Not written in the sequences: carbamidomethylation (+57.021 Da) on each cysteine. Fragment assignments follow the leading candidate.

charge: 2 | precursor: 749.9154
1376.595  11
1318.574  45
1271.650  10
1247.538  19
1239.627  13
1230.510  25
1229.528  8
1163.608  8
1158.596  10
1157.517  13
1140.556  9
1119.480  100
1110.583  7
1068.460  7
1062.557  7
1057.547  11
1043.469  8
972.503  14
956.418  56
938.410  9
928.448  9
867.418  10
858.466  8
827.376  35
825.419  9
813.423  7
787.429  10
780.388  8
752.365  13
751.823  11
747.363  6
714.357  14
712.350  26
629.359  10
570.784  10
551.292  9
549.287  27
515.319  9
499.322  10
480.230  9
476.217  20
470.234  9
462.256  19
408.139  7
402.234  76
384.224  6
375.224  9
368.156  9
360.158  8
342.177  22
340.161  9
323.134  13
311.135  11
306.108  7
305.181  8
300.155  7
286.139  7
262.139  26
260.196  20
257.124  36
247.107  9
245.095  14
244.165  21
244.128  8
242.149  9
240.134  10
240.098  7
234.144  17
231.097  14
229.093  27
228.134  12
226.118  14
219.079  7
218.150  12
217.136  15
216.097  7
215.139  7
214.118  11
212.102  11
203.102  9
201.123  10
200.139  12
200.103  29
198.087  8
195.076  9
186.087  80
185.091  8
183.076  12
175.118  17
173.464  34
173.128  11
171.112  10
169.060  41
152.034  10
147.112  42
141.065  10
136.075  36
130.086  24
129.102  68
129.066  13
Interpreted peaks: y1 (147.112), y2 (260.196), y8 (787.429), y9 (858.466), y10 (972.503), y13 (1271.650), b12 (1140.556), b12++ (570.784), b13 (1239.627), y1-H2O (129.102), y1-NH3 (130.086)
Shortlist:
1. KVDALNAAGDNAVIK	fairly confident
Mass error: +0.8 ppm | Cleavages seen: 7 of 14 | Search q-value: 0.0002

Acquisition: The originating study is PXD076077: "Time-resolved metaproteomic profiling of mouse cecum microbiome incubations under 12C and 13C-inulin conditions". Digestion of the proteins employed trypsin. Fragmentation was carried out by HCD, with Orbitrap Fusion as the instrument.